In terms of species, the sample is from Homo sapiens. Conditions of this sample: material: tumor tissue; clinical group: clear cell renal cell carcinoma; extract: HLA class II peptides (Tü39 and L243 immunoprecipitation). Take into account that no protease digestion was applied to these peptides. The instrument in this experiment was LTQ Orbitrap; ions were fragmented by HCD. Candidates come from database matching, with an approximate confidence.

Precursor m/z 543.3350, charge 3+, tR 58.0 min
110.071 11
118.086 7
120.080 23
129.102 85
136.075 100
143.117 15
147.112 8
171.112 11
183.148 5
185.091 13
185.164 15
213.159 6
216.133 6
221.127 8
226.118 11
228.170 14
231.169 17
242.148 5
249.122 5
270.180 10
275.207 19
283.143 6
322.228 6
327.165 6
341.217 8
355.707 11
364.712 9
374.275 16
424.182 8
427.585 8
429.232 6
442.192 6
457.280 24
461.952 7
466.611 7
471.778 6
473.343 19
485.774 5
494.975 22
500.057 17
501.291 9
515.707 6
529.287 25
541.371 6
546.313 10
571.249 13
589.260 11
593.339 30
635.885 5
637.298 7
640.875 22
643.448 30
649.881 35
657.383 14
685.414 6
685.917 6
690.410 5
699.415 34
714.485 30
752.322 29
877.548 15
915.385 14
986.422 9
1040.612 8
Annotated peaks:
118.086 y1
231.169 y2
529.287 b5
657.383 b6
364.712 b7^2
429.232 b8^2
485.774 b9^2
593.339 b11^2
649.881 b12^2
699.415 b13^2
213.159 y2-H2O
355.707 b7-H2O^2
640.875 b12-H2O^2
690.410 b13-H2O^2
501.291 a5
226.118 int. PGA
120.080 imm. F
Possible sequences: {"RPGAFKAELSKLVIV": "firm, 99%"}
Molecular formula: C76H130N20O19
Theoretical neutral mass: 1626.9821 Da
Precursor mass error: +0.6 ppm
Source protein: Myeloid-derived growth factor (MYDGF, Q969H8)
Position in protein: 151-165
Neutral mass: 1626.983 Da
Probably mixed in: DPQTFYYAVAVVKK, charge 3, m/z 543.63; its peaks: y1 147.112, y2 275.207, y3 374.275, b4 442.192, y4 473.343, b5 589.260, y6 643.448, y7 714.485, b6 752.322, y8 877.548, b7 915.385, b8 986.422, y9 1040.612